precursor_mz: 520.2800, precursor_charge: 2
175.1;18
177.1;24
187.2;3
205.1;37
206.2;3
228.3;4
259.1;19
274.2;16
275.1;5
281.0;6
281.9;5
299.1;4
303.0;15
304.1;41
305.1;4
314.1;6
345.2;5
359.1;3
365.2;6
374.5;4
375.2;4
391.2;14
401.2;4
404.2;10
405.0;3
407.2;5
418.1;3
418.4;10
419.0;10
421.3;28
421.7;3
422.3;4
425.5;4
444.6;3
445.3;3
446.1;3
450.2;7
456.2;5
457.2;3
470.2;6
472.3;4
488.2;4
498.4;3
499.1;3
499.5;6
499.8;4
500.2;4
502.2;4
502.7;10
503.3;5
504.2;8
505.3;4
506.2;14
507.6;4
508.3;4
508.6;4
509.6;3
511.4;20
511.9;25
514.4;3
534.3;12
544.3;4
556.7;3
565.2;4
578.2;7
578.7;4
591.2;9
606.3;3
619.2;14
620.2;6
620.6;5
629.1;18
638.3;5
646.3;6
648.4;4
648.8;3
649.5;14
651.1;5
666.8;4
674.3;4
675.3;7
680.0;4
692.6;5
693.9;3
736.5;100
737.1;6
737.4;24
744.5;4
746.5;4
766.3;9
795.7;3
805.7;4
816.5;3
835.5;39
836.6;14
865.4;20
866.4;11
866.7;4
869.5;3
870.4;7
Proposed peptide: GFVSDLFVR
Reliability: 0.99
PTMs: none | Theoretical neutral mass: 1038.5498 Da | Matched intensity: 52% | Protein: Uncharacterized protein (AB1Y20_013521, A0AB34IIU8) | Protein positions: 372-380 | Species: Prymnesium parvum | Order taken from the database: G1-F2
What each peak is: 175.1 [y(1)]; 274.2 [y(2)]; 421.3 [y(3)]; 534.3 [y(4)]; 649.5 [y(5)]; 736.5 [y(6)]; 835.5 [y(7)]; 418.4 [y(7)(2+)]; 205.1 [b(2)]; 304.1 [b(3)]; 391.2 [b(4)]; 506.2 [b(5)]; 619.2 [b(6)]; 766.3 [b(7)]; 865.4 [b(8)]; 404.2 [y(3)-NH3]; 488.2 [b(5)-H2O]; 177.1 [a(2)]; 511.4 [precursor-H2O(2+)]; 620.2 [b(6)+i]; 836.6 [y(7)+i]; 866.4 [b(8)+i]

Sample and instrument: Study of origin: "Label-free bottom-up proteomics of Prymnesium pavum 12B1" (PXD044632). Biological source: Prymnesium parvum. Sample conditions: strain: 12B1; material: lyophilized cell pellet; extract: tryptic peptides (urea/SDS lysate). Digestion of the proteins employed trypsin. Spectra were recorded on Orbitrap Fusion using CID fragmentation. Low-resolution MS/MS; allow 0.5 m/z on fragment masses.